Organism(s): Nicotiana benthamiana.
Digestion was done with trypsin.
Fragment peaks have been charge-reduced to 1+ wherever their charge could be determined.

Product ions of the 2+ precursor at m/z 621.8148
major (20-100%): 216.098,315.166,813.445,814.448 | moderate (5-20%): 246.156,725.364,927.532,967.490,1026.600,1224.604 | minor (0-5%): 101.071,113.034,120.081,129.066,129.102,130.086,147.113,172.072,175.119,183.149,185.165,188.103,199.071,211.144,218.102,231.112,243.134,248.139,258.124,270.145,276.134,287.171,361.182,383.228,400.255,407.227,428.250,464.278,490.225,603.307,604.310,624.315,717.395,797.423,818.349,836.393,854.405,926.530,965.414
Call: QFLETC(+57.02)GFIK
Estimated confidence: 90%
Modifications: carbamidomethylation on C6; Molecular formula: C57H87N13O16S; Theoretical neutral mass: 1241.6114 Da; Error: +2.9 ppm; Matched intensity: 9%; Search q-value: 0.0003; Measured neutral mass: 1241.615 Da
Peak assignments: a1 at 101.071 | immonium F at 120.081 | y1-18 at 129.102 | y1-17 at 130.086 | y1 at 147.113 | a2 at 248.139 | b2-18 at 258.124 | b2 at 276.134 | y5 at 624.315 | y6 at 725.364 | b7-18 at 818.349 | y7-18 at 836.393 | y7 at 854.405 | b8-18 at 965.414 | y8 at 967.490